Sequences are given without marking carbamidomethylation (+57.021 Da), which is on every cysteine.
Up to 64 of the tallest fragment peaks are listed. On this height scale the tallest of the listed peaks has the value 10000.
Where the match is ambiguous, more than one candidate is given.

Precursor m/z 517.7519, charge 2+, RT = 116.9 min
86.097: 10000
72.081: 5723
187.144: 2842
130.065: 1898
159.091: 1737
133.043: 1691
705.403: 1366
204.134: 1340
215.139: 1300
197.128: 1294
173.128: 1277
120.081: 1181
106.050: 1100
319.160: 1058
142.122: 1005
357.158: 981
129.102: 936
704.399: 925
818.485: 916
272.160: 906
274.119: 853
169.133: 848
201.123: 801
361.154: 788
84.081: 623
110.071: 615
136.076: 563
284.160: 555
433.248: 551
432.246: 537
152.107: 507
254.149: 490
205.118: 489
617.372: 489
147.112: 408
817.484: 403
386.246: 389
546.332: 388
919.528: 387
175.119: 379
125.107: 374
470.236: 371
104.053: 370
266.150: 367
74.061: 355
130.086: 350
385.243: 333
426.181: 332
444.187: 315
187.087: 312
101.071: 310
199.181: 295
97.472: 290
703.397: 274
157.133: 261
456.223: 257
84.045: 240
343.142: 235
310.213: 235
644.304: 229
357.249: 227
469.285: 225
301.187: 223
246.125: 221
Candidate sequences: {"SLCPVSWVS": "55%", "another sequence or form": "45%"}
Observed mass: 1033.489 Da
Fragment assignments: 86.097 -> L/I immonium | 72.081 -> V immonium | 159.091 -> W immonium | 133.043 -> C(cam) immonium | 173.128 -> a2 | 106.050 -> y1 | 357.158 -> CPV internal | 201.123 -> b2 | 361.154 -> b3 | 284.160 -> PVS internal | 205.118 -> y2 | 470.236 -> PVSW internal | 266.150 -> PVS-H2O internal | 343.142 -> b3-H2O | 644.304 -> b6

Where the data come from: Sample organism: Mus musculus. Proteolysis: trypsin. The instrument in this experiment was Q Exactive Plus; ions were fragmented by HCD.